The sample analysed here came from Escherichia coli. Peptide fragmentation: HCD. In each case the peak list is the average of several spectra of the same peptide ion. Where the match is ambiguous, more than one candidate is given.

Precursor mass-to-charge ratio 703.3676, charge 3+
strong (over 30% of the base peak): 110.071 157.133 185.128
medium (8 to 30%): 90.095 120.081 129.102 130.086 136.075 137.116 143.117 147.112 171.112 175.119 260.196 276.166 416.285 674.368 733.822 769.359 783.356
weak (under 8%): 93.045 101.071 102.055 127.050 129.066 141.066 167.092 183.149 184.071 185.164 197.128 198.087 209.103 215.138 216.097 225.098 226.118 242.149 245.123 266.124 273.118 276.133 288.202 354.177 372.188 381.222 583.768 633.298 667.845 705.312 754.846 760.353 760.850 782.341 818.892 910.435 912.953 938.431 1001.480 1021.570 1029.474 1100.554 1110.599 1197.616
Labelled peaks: y1 +K (147.112), y2 +L (260.196), y4 +GV (416.285), y10 (1110.599), y11 +S (1197.616), y12^2+ +H (667.845), y18^2+ (912.953), b2 +AI (185.128), y1-H2O (129.102), y1-NH3 (130.086), a2 (157.133), internal GA (129.066), internal GI-CO (143.117), internal GI (171.112), internal SGA-H2O (198.087), internal AH (209.103), internal SGA (216.097), internal HS (225.098), internal HQ (266.124), internal GSGA (273.118), internal GAF (276.133), imm(Q) (101.071), imm(H) (110.071), imm(F) (120.081)
Match: AIVGSGAFAHSS[+57.0215]GIHQDGVLK (90%)
Modified residues: carbamidomethylation on S12
Matched intensity: 62%
Order not fixed by the main ion series: A1-I2, G4-A9, S12-D17, G18-V19